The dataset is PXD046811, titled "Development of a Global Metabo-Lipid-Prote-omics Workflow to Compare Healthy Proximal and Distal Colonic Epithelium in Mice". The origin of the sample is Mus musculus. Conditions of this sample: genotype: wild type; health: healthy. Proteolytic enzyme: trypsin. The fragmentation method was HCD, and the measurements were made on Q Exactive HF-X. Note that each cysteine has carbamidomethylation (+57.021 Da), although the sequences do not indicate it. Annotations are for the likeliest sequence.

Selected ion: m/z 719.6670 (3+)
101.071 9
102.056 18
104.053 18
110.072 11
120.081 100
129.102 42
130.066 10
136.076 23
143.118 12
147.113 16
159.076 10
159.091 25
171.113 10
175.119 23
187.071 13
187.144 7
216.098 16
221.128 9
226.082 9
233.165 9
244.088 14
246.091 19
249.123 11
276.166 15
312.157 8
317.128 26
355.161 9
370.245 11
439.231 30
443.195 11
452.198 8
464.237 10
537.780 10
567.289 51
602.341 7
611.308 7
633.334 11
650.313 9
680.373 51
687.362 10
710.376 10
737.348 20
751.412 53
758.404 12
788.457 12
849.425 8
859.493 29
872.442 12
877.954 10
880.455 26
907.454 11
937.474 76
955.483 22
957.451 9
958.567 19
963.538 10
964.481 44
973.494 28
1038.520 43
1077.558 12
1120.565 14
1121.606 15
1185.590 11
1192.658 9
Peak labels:
* 147.113 = y1
* 464.237 = y4
* 650.313 = y5
* 737.348 = y6
* 907.454 = y8
* 964.481 = y9
* 1077.558 = y10
* 957.451 = y17 2+
* 129.102 = y1-H2O
* 226.082 = b2-H2O
* 216.098 = a2
* 102.056 = Imm-E
* 104.053 = Imm-M
* 120.081 = Imm-F
* 159.091 = Imm-W
Rank 1: NEEDEGKMFIGGLSWDTTK [90%]
Modified residues: none | Molecular formula: C93H141N23O34S | Monoisotopic mass: 2155.9732 Da | Source protein: Heterogeneous nuclear ribonucleoprotein D (Hnrnpd, G3X9W0) | Position in protein: 73-91 | Observed mass: 2155.979 Da | Order not fixed by the main ion series: N1-E2, E3-F9, G12-L13, D16-T18
Apparently also in the isolation window: KLQWMAGGTFTGEALQYTR (3+), giving y1 175.119, y2 276.166, b3 370.245, y3 439.231, y4 567.289, y5 680.373, b5 687.362, y6 751.412, b6 758.404, b8 872.442, y7 880.455, y8 937.474, b9 973.494, y9 1038.520, b10 1120.565, y10 1185.590